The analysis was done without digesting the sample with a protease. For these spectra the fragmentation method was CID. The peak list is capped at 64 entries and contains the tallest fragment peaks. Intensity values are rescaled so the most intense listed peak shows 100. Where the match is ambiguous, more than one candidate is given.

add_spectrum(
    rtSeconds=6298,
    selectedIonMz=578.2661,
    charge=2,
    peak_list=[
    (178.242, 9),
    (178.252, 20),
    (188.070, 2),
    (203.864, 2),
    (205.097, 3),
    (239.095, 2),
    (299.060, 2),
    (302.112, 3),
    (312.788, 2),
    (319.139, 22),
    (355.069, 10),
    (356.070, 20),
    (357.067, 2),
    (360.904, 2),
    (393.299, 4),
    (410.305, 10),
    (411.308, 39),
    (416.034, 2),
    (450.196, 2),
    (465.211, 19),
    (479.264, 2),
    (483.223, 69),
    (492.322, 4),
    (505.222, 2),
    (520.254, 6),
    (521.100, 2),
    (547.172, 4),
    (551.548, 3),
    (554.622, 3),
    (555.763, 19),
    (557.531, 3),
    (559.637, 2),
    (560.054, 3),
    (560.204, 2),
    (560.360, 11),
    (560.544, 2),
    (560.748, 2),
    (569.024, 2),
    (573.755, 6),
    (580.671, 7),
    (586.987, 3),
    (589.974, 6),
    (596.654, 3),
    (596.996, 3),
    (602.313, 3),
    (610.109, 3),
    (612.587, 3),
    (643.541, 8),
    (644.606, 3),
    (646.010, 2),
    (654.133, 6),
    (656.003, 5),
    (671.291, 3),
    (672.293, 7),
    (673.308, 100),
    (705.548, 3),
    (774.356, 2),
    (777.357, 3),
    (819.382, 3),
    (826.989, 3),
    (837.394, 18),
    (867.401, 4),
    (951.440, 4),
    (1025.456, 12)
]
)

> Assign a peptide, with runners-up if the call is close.
FSFTPAWNW
Certainty: almost certain
Lower-ranked matches: none in contention

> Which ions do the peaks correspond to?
{"y1": 205.097, "y2": 319.139, "y3": 505.222, "y5": 673.308, "y6": 774.356, "b4": 483.223, "b7": 837.394, "b8": 951.440, "y2-NH3": 302.112, "b4-H2O": 465.211, "b7-H2O": 819.382}

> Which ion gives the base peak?
The ion observed at m/z 673.308 is y5. It represents the last 5 residues (PAWNW), charge 1+.

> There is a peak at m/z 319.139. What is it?
The ion at m/z 319.139 is y2, corresponding to the last 2 residues (NW), charge 1+.